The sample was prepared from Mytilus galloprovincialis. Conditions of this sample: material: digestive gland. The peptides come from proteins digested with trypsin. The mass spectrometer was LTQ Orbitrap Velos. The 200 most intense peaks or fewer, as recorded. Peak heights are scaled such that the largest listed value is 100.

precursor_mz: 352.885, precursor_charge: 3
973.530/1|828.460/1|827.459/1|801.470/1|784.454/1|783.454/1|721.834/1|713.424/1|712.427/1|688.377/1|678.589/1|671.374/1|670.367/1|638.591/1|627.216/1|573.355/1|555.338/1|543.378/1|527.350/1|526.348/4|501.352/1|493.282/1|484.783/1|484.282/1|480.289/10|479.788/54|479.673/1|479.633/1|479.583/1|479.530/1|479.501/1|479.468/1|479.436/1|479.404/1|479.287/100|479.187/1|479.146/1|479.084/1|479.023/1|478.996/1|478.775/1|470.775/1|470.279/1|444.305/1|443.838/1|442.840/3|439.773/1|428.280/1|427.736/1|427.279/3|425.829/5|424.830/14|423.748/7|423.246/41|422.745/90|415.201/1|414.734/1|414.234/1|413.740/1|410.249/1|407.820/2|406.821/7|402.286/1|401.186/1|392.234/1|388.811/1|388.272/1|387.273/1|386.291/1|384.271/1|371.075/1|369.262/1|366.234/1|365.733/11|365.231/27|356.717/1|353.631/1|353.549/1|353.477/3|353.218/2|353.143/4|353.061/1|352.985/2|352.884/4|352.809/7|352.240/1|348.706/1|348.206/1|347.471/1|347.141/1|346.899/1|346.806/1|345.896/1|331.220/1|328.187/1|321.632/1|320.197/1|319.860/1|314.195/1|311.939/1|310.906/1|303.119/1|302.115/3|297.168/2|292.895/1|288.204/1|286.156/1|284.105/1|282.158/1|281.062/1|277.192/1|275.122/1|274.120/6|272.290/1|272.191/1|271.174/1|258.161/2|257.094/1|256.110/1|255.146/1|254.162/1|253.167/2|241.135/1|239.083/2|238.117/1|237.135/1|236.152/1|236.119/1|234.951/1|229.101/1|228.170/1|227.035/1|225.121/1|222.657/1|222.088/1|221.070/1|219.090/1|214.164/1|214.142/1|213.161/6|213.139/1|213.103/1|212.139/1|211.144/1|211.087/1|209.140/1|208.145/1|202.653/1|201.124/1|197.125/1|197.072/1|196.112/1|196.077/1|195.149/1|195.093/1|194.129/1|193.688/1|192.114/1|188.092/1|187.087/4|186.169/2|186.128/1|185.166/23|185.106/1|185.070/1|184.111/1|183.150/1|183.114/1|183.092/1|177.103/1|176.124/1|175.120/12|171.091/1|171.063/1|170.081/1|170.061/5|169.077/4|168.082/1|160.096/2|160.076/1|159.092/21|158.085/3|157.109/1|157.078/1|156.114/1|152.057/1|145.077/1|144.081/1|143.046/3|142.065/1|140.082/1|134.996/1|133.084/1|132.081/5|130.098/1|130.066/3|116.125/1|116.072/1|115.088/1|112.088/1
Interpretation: VLDWVLRR (almost certain)
Mods: none; Chemical formula: C49H81N15O11; Theoretical neutral mass: 1055.6240 Da; Cleavages seen: 7 of 7; Species: Mytilus galloprovincialis; Residues the ladder does not order: none
Ions assigned: 175.120 (y1); 331.220 (y2); 444.305 (y3); 222.657 (y3(2+)); 543.378 (y4); 272.191 (y4(2+)); 365.231 (y5(2+)); 422.745 (y6(2+)); 479.287 (y7(2+)); 319.860 (y7(3+)); 213.161 (b2); 328.187 (b3); 157.109 (y1-H2O); 314.195 (y2-NH3); 427.279 (y3-NH3); 526.348 (y4-NH3); 712.427 (y5-NH3); 356.717 (y5-NH3(2+)); 827.459 (y6-NH3); 413.740 (y6-H2O(2+)); 414.234 (y6-NH3(2+)); 470.279 (y7-H2O(2+)); 470.775 (y7-NH3(2+)); 195.149 (b2-H2O); 185.166 (a2); 352.884 (parent(3+)); 258.161 (internal WV-CO); 274.120 (internal DW-CO); 286.156 (internal WV); 302.115 (internal DW); 369.262 (internal VLR); 401.186 (internal DWV); 415.201 (internal LDW); 112.088 (imm R-NH3); 159.092 (imm W); 160.096 (imm W M+1); 176.124 (y1 M+1); 186.169 (a2 M+1); 214.164 (b2 M+1); 275.122 (internal DW-CO M+1); 303.119 (internal DW M+1); 320.197 (y7(3+) M+1); 365.733 (y5(2+) M+1); 366.234 (y5(2+) M+2); 414.734 (y6-NH3(2+) M+1); 423.246 (y6(2+) M+1); 423.748 (y6(2+) M+2); 428.280 (y3-NH3 M+1); 527.350 (y4-NH3 M+1); 713.424 (y5-NH3 M+1); 828.460 (y6-NH3 M+1)